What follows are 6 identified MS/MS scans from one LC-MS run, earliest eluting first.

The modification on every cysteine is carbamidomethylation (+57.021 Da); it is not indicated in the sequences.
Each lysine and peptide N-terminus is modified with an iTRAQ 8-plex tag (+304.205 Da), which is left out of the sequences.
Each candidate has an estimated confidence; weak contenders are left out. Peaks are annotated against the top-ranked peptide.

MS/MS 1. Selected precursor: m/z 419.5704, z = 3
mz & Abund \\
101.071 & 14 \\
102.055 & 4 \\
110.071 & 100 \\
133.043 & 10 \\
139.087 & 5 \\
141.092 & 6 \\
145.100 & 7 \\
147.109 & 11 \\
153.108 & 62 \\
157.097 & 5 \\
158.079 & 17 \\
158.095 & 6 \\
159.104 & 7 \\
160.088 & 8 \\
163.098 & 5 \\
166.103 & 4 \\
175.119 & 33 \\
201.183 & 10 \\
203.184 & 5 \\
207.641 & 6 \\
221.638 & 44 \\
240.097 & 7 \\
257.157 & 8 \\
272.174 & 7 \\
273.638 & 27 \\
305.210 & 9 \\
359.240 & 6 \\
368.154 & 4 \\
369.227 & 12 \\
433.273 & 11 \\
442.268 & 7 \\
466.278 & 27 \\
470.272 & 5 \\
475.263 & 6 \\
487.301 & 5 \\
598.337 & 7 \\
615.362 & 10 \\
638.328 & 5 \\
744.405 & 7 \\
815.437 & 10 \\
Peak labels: 101.071 = Q immonium, 102.055 = E immonium, 110.071 = H immonium, 158.095 = y(1)-NH3, 175.119 = y(1), 221.638 = b(1) 2+, 257.157 = b(2) 2+, 305.210 = intact tag, 359.240 = y(3), 442.268 = b(1), 470.272 = y(4)-NH3, 487.301 = y(4), 598.337 = y(5)-NH3, 615.362 = y(5), 744.405 = y(6), 815.437 = y(7)
Ranking:
- HAEQQALR: 99%

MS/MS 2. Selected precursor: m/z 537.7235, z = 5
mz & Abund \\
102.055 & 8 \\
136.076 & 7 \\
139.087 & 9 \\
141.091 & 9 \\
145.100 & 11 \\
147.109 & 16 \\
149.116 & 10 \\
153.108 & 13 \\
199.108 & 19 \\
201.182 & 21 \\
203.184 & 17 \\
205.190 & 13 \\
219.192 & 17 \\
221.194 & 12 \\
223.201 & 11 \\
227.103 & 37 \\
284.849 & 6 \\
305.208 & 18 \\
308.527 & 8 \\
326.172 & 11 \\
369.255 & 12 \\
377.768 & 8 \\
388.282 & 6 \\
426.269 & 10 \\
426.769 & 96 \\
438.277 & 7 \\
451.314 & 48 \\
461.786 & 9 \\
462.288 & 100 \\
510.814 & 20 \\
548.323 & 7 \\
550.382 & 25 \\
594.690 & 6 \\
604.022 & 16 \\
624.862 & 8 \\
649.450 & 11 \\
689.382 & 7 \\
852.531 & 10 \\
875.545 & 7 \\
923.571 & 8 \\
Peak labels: 102.055 = E immonium, 199.108 = PE-CO internal, 227.103 = PE internal, 305.208 = intact tag, 369.255 = b(1) 2+, 426.769 = b(2) 2+, 438.277 = y(5) 2+, 451.314 = y(1), 462.288 = b(3) 2+, 510.814 = b(4) 2+, 550.382 = y(2), 604.022 = b(8) 3+, 624.862 = b(6) 2+, 649.450 = y(3), 689.382 = b(7) 2+, 852.531 = b(2), 875.545 = y(5), 923.571 = b(3)
Ranking:
- KDAPPMEKPEVVK: 99%

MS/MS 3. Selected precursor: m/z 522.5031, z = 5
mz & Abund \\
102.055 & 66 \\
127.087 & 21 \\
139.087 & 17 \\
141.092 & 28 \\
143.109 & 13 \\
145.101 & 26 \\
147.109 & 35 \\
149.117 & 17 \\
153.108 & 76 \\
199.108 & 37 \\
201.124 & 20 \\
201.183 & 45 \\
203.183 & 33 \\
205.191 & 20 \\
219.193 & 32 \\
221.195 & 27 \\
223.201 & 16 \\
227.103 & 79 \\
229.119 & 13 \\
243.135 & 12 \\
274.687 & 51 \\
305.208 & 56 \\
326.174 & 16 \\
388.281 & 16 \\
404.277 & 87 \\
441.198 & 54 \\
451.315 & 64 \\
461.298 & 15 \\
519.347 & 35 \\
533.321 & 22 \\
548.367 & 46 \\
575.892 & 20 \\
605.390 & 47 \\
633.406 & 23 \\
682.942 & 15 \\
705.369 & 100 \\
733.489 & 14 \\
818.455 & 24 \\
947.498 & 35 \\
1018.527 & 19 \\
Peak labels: 102.055 = E immonium, 199.108 = PE-CO internal, 201.124 = DL-CO internal, 227.103 = PE internal, 229.119 = DL internal, 243.135 = LE internal, 274.687 = y(2) 2+, 404.277 = b(1), 441.198 = PEVD internal, 451.315 = y(1), 519.347 = y(4) 2+, 533.321 = b(2), 548.367 = y(2), 575.892 = y(5) 2+, 605.390 = y(3), 633.406 = y(6) 2+, 682.942 = y(7) 2+, 705.369 = b(4), 818.455 = b(5), 947.498 = b(6), 1018.527 = b(7)
Ranking:
- VEGDLEAPEVDIKGPK: 99%

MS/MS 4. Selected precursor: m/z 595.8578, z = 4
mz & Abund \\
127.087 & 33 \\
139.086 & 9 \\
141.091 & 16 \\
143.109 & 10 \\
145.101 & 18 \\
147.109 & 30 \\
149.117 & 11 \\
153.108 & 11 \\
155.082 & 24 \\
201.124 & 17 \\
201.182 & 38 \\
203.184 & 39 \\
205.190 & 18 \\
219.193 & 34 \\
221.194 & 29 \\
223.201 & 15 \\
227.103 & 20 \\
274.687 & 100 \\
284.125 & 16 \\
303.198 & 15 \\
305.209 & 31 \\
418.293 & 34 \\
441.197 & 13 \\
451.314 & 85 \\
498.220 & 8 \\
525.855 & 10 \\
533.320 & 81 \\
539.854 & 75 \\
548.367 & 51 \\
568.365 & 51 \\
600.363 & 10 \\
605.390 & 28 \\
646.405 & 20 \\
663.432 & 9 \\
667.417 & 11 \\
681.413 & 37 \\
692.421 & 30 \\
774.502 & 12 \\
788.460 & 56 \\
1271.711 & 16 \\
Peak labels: 127.087 = GP-CO internal, 155.082 = GP internal, 201.124 = IS internal, 227.103 = PE internal, 274.687 = y(2) 2+, 284.125 = GPE internal, 303.198 = y(3) 2+, 305.209 = intact tag, 418.293 = b(1), 441.197 = PEVD internal, 451.314 = y(1), 533.320 = b(2), 539.854 = b(4) 2+, 548.367 = y(2), 568.365 = b(5) 2+, 605.390 = y(3), 646.405 = b(3), 681.413 = b(7) 2+, 692.421 = y(4), 788.460 = b(9) 2+
Ranking:
- LDIKGPEVDISGPK: 99%

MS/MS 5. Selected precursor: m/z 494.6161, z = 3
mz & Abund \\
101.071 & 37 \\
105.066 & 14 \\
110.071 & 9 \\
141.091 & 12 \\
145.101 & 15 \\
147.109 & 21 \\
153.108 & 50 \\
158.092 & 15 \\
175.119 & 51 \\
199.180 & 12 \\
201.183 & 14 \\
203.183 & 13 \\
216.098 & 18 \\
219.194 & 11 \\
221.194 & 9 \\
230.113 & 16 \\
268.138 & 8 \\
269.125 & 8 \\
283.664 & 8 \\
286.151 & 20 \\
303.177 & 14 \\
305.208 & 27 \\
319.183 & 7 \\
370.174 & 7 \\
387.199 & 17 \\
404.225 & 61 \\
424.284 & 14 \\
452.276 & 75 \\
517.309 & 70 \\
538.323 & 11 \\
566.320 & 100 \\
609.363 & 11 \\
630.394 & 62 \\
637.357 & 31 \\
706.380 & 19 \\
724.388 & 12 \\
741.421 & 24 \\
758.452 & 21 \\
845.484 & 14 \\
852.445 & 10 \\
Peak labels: 101.071 = Q immonium, 158.092 = y(1)-NH3, 175.119 = y(1), 216.098 = SQ internal, 230.113 = TQ internal, 286.151 = y(2)-NH3, 303.177 = y(2), 387.199 = y(3)-NH3, 404.225 = y(3), 424.284 = a(1), 452.276 = b(1), 517.309 = y(4), 538.323 = a(2), 566.320 = b(2), 609.363 = a(3), 630.394 = y(5), 637.357 = b(3), 706.380 = b(4)-H2O, 724.388 = b(4), 741.421 = y(6)-NH3, 758.452 = y(6), 845.484 = y(7), 852.445 = b(5)
Ranking:
- FNASQLITQR: 99%

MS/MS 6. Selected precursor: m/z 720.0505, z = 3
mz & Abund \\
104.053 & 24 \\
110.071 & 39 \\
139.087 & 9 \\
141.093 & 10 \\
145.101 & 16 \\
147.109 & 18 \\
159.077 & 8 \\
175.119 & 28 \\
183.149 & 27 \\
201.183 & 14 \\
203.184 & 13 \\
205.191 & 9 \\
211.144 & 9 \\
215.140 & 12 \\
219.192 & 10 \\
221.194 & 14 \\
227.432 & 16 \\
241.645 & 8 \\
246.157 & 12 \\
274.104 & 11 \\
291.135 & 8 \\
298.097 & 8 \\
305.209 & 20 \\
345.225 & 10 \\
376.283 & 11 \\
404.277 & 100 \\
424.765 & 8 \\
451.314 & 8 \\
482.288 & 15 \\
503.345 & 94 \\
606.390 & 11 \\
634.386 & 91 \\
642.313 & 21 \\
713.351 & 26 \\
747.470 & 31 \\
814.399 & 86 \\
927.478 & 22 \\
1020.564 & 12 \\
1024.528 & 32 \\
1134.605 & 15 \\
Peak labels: 104.053 = M immonium, 110.071 = H immonium, 159.077 = TG internal, 175.119 = y(1), 183.149 = PL-CO internal, 211.144 = PL internal, 215.140 = IT internal, 241.645 = y(4) 2+, 246.157 = y(2), 274.104 = TGD internal, 298.097 = CH internal, 345.225 = y(3), 376.283 = a(1), 404.277 = b(1), 482.288 = y(4), 503.345 = b(2), 606.390 = a(3), 634.386 = b(3), 642.313 = y(5), 713.351 = y(6), 747.470 = b(4), 814.399 = y(7), 927.478 = y(8), 1020.564 = b(7), 1024.528 = y(9), 1134.605 = b(8)
Ranking:
- VVMITGDNPLTACHVAR: 99%

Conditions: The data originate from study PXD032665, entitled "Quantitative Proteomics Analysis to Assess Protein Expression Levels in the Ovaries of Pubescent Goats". Biological source: Capra hircus. Recorded for this sample: strain: Anhui white goat; material: ovary; itraq mix: prepubertal and pubertal ovaries. Protease for the digest: trypsin. MS/MS acquired on Q Exactive HF.